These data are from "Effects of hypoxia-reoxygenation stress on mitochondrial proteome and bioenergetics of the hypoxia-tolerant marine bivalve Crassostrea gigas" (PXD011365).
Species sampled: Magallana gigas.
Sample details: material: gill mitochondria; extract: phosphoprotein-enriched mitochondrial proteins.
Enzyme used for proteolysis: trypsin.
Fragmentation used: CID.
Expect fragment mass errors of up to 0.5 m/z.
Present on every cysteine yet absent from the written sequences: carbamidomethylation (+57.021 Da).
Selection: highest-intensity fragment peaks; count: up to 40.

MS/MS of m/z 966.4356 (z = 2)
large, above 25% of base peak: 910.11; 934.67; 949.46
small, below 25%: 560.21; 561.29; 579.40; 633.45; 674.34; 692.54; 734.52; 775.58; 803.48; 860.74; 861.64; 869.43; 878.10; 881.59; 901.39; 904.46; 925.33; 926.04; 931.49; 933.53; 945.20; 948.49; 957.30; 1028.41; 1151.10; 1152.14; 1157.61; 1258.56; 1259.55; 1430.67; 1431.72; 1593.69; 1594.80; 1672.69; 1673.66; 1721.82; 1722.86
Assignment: IPGAYGDTEM[Oxidation]FTEEDIK
Chance of being right: 0.99
Elemental formula: C84H126N18O32S; Monoisotopic mass: 1930.8506 Da; Error: +3.1 ppm; Explained intensity: 43%; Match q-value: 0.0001; Precursor neutral mass: 1930.857 Da; Order not fixed by the main ion series: G3-A4, G6-D7, E13-D15, I16-K17
Marked peaks: 633.45: y5, 734.52: y6, 881.59: y7, 1028.41: y8, 1157.61: y9, 579.40: y9^2, 1258.56: y10, 1430.67: y12, 1593.69: y13, 1721.82: y15, 910.11: y16^2, 674.34: b7, 775.58: b8, 904.46: b9, 1672.69: b15, 1259.55: y10 iso1, 1431.72: y12 iso1, 1594.80: y13 iso1, 1673.66: b15 iso1, 1722.86: y15 iso1